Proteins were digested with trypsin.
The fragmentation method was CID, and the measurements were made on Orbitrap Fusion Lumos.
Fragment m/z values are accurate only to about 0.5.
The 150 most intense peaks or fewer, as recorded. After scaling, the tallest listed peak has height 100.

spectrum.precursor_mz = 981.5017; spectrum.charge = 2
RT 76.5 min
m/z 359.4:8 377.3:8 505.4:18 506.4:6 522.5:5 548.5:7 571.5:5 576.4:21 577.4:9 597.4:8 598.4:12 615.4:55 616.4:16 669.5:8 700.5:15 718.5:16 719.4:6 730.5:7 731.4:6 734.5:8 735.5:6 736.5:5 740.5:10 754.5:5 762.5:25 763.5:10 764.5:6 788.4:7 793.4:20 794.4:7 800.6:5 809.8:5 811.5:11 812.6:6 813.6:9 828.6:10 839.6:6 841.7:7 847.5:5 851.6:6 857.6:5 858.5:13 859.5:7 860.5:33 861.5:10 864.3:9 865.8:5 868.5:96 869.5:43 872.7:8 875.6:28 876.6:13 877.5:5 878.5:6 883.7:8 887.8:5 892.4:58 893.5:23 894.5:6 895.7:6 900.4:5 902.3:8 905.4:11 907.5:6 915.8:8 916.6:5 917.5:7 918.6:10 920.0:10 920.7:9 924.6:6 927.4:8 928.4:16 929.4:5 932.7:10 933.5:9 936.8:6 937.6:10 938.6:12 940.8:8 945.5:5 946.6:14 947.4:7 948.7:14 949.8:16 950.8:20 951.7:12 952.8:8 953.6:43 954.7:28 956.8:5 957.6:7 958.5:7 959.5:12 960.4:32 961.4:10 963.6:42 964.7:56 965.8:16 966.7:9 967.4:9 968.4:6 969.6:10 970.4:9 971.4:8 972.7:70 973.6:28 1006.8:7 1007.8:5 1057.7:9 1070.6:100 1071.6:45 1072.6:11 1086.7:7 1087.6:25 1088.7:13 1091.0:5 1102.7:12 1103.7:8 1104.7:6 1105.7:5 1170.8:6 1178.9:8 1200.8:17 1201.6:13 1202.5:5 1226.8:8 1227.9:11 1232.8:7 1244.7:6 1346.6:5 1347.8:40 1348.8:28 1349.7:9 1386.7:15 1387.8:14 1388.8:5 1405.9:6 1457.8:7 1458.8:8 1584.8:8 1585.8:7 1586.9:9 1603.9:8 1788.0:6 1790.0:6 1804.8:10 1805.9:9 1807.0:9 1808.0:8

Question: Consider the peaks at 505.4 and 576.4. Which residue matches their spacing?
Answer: Subtraction gives 71.0, which matches the residue mass of alanine (A) (71.0).

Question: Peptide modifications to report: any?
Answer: Yes, a TMT 6/10/11-plex tag on the N-terminus.

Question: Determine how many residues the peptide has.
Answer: 14 residues long.

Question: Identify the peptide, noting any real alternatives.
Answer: (+229.16)-FQAWLTQQDQQPSR, secure, 99%

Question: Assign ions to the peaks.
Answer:
| m/z | ion |
|---|---|
| 972.7 | p-H2O++ |
| 615.4 | y5 |
| 1347.8 | b9 |
| 1348.8 | b9 isotope |
| 875.6 | b5 |
| 762.5 | b4 |
| 1087.6 | y9 |
| 576.4 | b3 |
| 505.4 | b2 |
| 1200.8 | y10 |
| 616.4 | y5 isotope |
| 1386.7 | y11 |
| 1387.8 | y11 isotope |
| 1201.6 | y10 isotope |
| 858.5 | b5-NH3 or y7 |
| 1088.7 | y9 isotope |
| 876.6 | b5 isotope |
| 598.4 | y5-NH3 |
| 959.5 | b6-NH3 |
| 763.5 | b4 isotope |
| 969.6 | y8-NH3 |
| 1586.9 | b11-NH3 |
| 577.4 | b3 isotope |
| 377.3 | b1 |
| 1603.9 | b11 |
| 359.4 | y3 |
| 1458.8 | b10-NH3 |
| 734.5 | a4 |
| 597.4 | y5-H2O |
| 548.5 | a3 |
| 1086.7 | b7-H2O |
| 730.5 | y6 |
| 1232.8 | b8 |
| 1104.7 | b7 |
| 1788.0 | b13 |
| 506.4 | b2 isotope |
| 857.6 | b5-H2O |
| 1105.7 | b7 isotope |
| 847.5 | a5 |

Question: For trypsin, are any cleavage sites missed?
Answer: It has none.